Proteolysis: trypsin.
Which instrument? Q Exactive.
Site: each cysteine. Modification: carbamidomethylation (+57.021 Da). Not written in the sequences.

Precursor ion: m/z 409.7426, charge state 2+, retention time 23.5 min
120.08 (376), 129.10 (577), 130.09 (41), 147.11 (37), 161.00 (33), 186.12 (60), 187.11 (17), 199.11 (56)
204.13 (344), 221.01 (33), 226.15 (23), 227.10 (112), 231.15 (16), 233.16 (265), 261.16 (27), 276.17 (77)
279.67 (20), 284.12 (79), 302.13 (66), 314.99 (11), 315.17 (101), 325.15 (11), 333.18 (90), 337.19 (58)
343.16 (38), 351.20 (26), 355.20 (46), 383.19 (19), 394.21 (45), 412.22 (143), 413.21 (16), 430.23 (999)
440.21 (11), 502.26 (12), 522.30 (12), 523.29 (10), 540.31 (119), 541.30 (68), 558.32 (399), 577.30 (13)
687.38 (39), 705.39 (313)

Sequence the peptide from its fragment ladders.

A precursor at m/z 409.7426 with charge 2+ means a neutral mass of 817.471 Da.

y series read C-terminus first; origin at water plus a proton (19.018):
y1 147.11: +128.09 = K
y2 204.13: +57.02 = G
y3 333.18: +129.05 = E
y4 430.23: +97.05 = P
y5 558.32: +128.09 = K
y6 705.39: +147.07 = F
What is left from the last y ion to MH+: 113.09 = L/I

The spectrum is assigned to LFKPEGK, calculated mass 817.470 Da. The ladders do not distinguish L from I.

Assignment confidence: 99%
Fragment assignments: 120.08 Imm-F; 129.10 y1-H2O; 130.09 y1-NH3; 147.11 y1; 186.12 y2-H2O; 187.11 y2-NH3; 199.11 int(PE-CO); 204.13 y2; 226.15 int(KP); 227.10 int(PE); 233.16 a2; 261.16 b2; 276.17 int(FK); 279.67 y5(2+); 284.12 int(PEG); 315.17 y3-H2O; 333.18 y3; 337.19 int(KPE-H2O); 355.20 int(KPE); 412.22 y4-H2O; 430.23 y4; 502.26 int(FKPE); 540.31 y5-H2O; 558.32 y5; 687.38 y6-H2O; 705.39 y6